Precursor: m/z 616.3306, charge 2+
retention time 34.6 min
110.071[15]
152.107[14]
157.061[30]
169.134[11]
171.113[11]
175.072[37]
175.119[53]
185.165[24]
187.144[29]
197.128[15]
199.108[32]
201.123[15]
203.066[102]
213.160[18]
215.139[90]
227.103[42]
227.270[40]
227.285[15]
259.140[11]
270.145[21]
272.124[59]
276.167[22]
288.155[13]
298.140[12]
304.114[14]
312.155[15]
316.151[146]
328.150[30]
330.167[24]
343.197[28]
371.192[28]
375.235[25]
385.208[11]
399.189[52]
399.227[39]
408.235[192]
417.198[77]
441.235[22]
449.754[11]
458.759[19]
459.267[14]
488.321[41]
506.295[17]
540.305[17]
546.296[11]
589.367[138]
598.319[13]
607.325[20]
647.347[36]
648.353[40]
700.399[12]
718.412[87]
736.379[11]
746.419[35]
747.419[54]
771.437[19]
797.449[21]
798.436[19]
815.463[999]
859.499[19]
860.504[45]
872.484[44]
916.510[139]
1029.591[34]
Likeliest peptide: SDLTPETLVTR (confidence 0.99)
Calculated monoisotopic mass: 1230.6456 Da; Share of listed intensity explained: 81%; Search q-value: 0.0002; Observed mass: 1230.647 Da; Specificity: one end was not made by the enzyme; Stretches of unproven order: S1-D2
Identified fragments:
110.071[15] [unknown]
152.107[14] [unknown]
157.061[30] [unknown]
169.134[11] [unknown]
171.113[11] [internal TP-CO]
175.072[37] [a2]
175.119[53] [y1]
185.165[24] [internal LV-CO]
187.144[29] [internal LT-CO]
197.128[15] [internal LT-H2O]
199.108[32] [internal TP]
201.123[15] [internal VT]
203.066[102] [b2]
213.160[18] [internal LV]
215.139[90] [internal LT]
227.103[42] [internal PE]
227.270[40] [unknown]
227.285[15] [unknown]
259.140[11] [y2-NH3]
270.145[21] [unknown]
272.124[59] [unknown]
276.167[22] [y2]
288.155[13] [a3]
298.140[12] [b3-H2O]
304.114[14] [unknown]
312.155[15] [internal DLT-H2O]
316.151[146] [b3]
328.150[30] [internal TPE]
330.167[24] [internal DLT]
343.197[28] [unknown]
371.192[28] [unknown]
375.235[25] [y3]
385.208[11] [unknown]
399.189[52] [b4-H2O]
399.227[39] [y7-H2O(2+)]
408.235[192] [y7(2+)]
417.198[77] [b4]
441.235[22] [internal LTPE]
449.754[11] [y8-H2O(2+)]
458.759[19] [y8(2+)]
459.267[14] [unknown]
488.321[41] [y4]
506.295[17] [y9-H2O(2+)]
540.305[17] [internal PETLV]
546.296[11] [unknown]
589.367[138] [y5]
598.319[13] [unknown]
607.325[20] [parent-H2O(2+)]
647.347[36] [unknown]
648.353[40] [unknown]
700.399[12] [y6-H2O]
718.412[87] [y6]
736.379[11] [unknown]
746.419[35] [unknown]
747.419[54] [unknown]
771.437[19] [unknown]
797.449[21] [y7-H2O]
798.436[19] [y7-NH3]
815.463[999] [y7]
859.499[19] [unknown]
860.504[45] [unknown]
872.484[44] [unknown]
916.510[139] [y8]
1029.591[34] [y9]

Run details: The digesting enzyme was trypsin. The fragments were produced by HCD.